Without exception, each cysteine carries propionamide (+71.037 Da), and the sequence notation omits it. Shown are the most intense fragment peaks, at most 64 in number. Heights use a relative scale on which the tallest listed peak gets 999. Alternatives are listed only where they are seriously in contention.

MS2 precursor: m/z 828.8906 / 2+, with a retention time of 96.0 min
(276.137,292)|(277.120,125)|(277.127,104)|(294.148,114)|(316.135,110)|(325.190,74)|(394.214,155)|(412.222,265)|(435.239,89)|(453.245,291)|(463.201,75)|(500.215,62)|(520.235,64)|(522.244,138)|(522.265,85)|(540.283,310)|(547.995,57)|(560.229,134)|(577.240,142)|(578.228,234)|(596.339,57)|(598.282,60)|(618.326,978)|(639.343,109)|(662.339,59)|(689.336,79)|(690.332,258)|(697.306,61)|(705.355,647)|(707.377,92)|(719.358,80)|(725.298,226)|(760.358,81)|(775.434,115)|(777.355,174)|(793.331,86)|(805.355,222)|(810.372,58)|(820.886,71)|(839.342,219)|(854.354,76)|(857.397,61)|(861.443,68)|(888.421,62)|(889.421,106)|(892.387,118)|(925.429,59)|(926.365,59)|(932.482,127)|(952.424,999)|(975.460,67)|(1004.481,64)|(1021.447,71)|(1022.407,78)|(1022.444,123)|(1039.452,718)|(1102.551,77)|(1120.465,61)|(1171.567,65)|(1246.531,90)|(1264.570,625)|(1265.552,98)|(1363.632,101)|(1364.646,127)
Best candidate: FDPAM(+15.99)FNISPGAVQF
Match probability: 99%
PTMs: oxidation on M5 | Precursor mass error: +0.8 ppm | Share of listed intensity explained: 65% | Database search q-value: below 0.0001 | Organism: Homo sapiens | Precursor neutral mass: 1655.767 Da
What each peak is: {"276.137": "y(2)-H2O", "277.120": "y(2)-NH3", "294.148": "y(2)", "316.135": "internal PAM(+15.99)", "325.190": "internal PGAV", "412.222": "internal NISP", "453.245": "internal PGAVQ", "463.201": "internal PAM(+15.99)F", "578.228": "b(5)", "618.326": "y(6)", "690.332": "internal PAM(+15.99)FNI", "697.306": "a(6)", "705.355": "y(7)", "725.298": "b(6)", "839.342": "b(7)", "888.421": "b(8)-CH4SO", "932.482": "y(9)", "952.424": "b(8)", "975.460": "b(9)-CH4SO", "1021.447": "b(9)-H2O", "1022.444": "b(9)-NH3", "1039.452": "b(9)", "1264.570": "b(12)", "1363.632": "b(13)", "1364.646": "b(13) isotope"}

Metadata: The sample was prepared from Homo sapiens. Sample conditions: material: cerebral cortex; clinical group: chronic traumatic encephalopathy; extract: sarkosyl-insoluble fraction. The protease used was trypsin. Measurements were performed with timsTOF Pro as the instrument.